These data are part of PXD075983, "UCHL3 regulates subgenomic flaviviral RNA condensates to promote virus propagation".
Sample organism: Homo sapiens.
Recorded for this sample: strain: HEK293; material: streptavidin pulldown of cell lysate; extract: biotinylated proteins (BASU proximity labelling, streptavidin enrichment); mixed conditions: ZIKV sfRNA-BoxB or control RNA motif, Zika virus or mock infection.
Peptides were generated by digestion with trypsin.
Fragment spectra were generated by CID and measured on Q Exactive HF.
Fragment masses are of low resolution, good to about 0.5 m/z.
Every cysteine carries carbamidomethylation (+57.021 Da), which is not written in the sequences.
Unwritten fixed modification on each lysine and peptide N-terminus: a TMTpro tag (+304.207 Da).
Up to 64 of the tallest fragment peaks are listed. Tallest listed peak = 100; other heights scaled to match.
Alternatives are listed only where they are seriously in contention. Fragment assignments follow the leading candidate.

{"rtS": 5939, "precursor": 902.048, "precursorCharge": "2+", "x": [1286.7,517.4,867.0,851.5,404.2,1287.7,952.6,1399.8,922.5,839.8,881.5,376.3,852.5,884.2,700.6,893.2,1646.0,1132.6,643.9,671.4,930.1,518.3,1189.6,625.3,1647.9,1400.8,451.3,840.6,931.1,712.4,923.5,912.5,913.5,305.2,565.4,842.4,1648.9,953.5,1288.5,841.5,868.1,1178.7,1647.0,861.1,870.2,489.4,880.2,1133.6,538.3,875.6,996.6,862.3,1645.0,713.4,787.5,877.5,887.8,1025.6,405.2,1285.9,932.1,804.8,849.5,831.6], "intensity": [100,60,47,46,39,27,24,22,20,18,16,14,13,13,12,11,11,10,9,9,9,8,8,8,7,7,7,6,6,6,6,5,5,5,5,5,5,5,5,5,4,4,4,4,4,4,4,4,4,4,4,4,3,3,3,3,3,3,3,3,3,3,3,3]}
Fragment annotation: 451.3 -> y1, 538.3 -> y2, 625.3 -> y3, 851.5 -> y5, 922.5 -> y6, 1132.6 -> y8, 1189.6 -> y9, 1286.7 -> y10, 643.9 -> y10^2, 1399.8 -> y11, 700.6 -> y11^2, 404.2 -> b1, 517.4 -> b2, 671.4 -> b4, 881.5 -> b6, 952.6 -> b7, 1178.7 -> b9, 376.3 -> a1, 489.4 -> a2, 893.2 -> parent-H2O^2, 405.2 -> b1 isotope, 852.5 -> y5 isotope, 923.5 -> y6 isotope, 953.5 -> b7 isotope, 1133.6 -> y8 isotope, 1287.7 -> y10 isotope, 1400.8 -> y11 isotope
Best candidate: VLPGPIAPESSK
Confidence: 0.99
Calculated mass: 1802.0799 Da
Explained intensity: 68%
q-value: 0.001
Organism: Homo sapiens
Stretches of unproven order: P5-I6, P8-E9